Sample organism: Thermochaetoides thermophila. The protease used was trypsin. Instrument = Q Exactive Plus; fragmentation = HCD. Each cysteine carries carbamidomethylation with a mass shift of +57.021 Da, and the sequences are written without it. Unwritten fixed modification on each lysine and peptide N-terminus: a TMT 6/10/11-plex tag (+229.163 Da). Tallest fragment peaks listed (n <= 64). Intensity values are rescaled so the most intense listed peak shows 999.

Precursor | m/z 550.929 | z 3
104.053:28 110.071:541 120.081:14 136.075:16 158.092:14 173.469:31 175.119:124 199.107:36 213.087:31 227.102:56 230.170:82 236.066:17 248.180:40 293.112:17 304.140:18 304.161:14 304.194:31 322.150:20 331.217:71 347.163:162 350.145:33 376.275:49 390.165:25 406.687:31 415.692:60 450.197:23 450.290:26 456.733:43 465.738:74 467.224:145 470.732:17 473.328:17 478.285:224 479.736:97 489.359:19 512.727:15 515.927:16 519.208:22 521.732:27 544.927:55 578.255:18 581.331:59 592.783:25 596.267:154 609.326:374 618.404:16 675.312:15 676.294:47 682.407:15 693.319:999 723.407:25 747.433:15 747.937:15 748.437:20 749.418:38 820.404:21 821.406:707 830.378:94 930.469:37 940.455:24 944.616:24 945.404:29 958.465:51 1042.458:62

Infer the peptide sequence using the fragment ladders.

The precursor's neutral mass is 1649.765 Da, given m/z 550.929 and charge 3+.

y series | from C-terminus | start H2O + H+ (19.018):
y1 175.119: +156.101 = R
y2 304.161: +129.042 = E
y3 467.224: +163.063 = Y
y4 596.267: +129.043 = E
y5 693.319: +97.052 = P
y6 830.378: +137.059 = H
y7 945.404: +115.026 = D
y8 1042.458: +97.054 = P
Step from the last y ion to MH+: 608.31 = residues not identified by this step

In the b series, reading runs from the N-terminus and begins at a proton (1.007):
b1 331.217: +330.210 = T with the terminal +229.16
b2 478.285: +147.068 = F
b3 609.326: +131.041 = M
b5 821.406: +212.080 = maybe D + P; order not shown
b6 958.465: +137.059 = H

Matched to TFMPDHPEYER, 1649.771 Da calc.

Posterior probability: 99%
Peak labels: 104.053 = imm(M) | 110.071 = imm(H) | 120.081 = imm(F) | 136.075 = imm(Y) | 158.092 = y1-NH3 | 175.119 = y1 | 199.107 = internal PE-CO | 213.087 = internal PD | 227.102 = internal PE | 230.170 = tag ion | 293.112 = internal EY | 304.161 = y2 | 331.217 = b1 | 347.163 = y5^2 | 350.145 = internal PDH | 390.165 = internal PEY | 406.687 = y6-H2O^2 | 415.692 = y6^2 | 450.197 = y3-NH3 | 450.290 = a2 | 467.224 = y3 | 470.732 = b6-H2O^2 | 478.285 = b2 | 479.736 = b6^2 | 512.727 = y8-H2O^2 | 519.208 = internal PEYE | 521.732 = y8^2 | 544.927 = parent-H2O^3 | 578.255 = y4-H2O | 581.331 = a3 | 592.783 = b8^2 | 596.267 = y4 | 609.326 = b3 | 675.312 = y5-H2O | 676.294 = y5-NH3 | 693.319 = y5 | 821.406 = b5 | 830.378 = y6 | 930.469 = a6 | 940.455 = b6-H2O | 945.404 = y7 | 958.465 = b6 | 1042.458 = y8